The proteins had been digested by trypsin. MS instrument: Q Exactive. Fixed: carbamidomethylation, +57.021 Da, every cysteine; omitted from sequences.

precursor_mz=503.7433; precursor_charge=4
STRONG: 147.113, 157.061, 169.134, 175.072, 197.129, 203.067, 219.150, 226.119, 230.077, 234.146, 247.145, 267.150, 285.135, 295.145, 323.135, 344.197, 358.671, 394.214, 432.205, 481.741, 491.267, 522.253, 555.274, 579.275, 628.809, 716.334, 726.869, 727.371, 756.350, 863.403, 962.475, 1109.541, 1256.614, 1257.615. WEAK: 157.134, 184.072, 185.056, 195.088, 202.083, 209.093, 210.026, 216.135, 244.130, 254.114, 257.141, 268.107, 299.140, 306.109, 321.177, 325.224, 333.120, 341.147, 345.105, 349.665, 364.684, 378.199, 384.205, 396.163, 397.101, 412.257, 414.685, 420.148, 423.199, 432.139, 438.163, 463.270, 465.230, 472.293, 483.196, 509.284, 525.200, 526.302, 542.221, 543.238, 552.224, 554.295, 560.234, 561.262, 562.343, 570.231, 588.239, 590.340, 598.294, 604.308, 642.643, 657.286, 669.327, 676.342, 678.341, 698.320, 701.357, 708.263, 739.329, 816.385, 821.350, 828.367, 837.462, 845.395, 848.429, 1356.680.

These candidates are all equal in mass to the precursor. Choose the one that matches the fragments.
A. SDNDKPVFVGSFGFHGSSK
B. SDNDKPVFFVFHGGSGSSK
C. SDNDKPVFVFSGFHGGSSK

(B)
Match counts for b and y ions: 16 for A, 25 for B and 18 for C.

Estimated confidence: 99%
Explained peaks: 147.113 (y1) | 234.146 (y2) | 321.177 (y3) | 378.199 (y4) | 465.230 (y5) | 522.253 (y6) | 579.275 (y7) | 716.334 (y8) | 358.671 (y8++) | 863.403 (y9) | 432.205 (y9++) | 962.475 (y10) | 481.741 (y10++) | 1109.541 (y11) | 555.274 (y11++) | 1256.614 (y12) | 628.809 (y12++) | 678.341 (y13++) | 726.869 (y14++) | 848.429 (y16++) | 203.067 (b2) | 432.139 (b4) | 560.234 (b5) | 657.286 (b6) | 756.350 (b7) | 216.135 (y2-H2O) | 561.262 (y7-H2O) | 698.320 (y8-H2O) | 349.665 (y8-H2O++) | 845.395 (y9-H2O) | 423.199 (y9-H2O++) | 185.056 (b2-H2O) | 542.221 (b5-H2O) | 739.329 (b7-NH3) | 175.072 (a2) | 169.134 (internal PV-CO) | 184.072 (internal GGS-H2O) | 195.088 (internal HG) | 197.129 (internal PV) | 202.083 (internal GGS) | 219.150 (internal VF-CO) | 230.077 (internal DN) | 244.130 (internal DK) | 247.145 (internal VF) | 257.141 (internal FH-CO) | 267.150 (internal FF-CO) | 285.135 (internal FH) | 295.145 (internal FF) | 325.224 (internal KPV) | 344.197 (internal PVF) | 345.105 (internal DND) | 384.205 (internal VFH) | 394.214 (internal VFF) | 472.293 (internal KPVF) | 491.267 (internal PVFF) | 590.340 (internal PVFFV) | 727.371 (y14++ M+1) | 1257.615 (y12 M+1)